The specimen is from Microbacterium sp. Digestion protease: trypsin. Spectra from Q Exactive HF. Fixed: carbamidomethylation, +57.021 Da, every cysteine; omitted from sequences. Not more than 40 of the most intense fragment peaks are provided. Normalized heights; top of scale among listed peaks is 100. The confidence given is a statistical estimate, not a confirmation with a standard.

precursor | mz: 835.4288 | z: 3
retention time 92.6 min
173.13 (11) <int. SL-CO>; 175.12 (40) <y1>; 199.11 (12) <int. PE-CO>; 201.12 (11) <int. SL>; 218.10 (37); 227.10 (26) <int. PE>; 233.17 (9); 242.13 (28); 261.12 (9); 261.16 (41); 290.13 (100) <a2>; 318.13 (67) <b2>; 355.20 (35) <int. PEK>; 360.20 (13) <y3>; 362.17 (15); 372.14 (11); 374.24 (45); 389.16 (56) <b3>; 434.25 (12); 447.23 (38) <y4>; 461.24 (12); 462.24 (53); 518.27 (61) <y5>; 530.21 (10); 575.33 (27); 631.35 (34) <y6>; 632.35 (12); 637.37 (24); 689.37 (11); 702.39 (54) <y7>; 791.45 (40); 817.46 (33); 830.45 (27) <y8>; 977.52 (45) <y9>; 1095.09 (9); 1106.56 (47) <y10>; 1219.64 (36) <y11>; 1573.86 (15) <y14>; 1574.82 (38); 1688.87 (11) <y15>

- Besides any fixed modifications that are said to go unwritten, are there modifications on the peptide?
  Negative.

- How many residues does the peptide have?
  The peptide is 23 residues long.

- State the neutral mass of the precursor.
  In daltons, 2503.265, from (m/z − 1.00728) × 3.

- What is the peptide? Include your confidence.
  WMAASLGVDPEKIEFQAIASANR (almost certain, 99%)

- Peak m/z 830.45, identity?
  The peak at m/z 830.45 is y8: the last 8 residues (QAIASANR), charge 1+.

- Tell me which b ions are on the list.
  b2 and b3.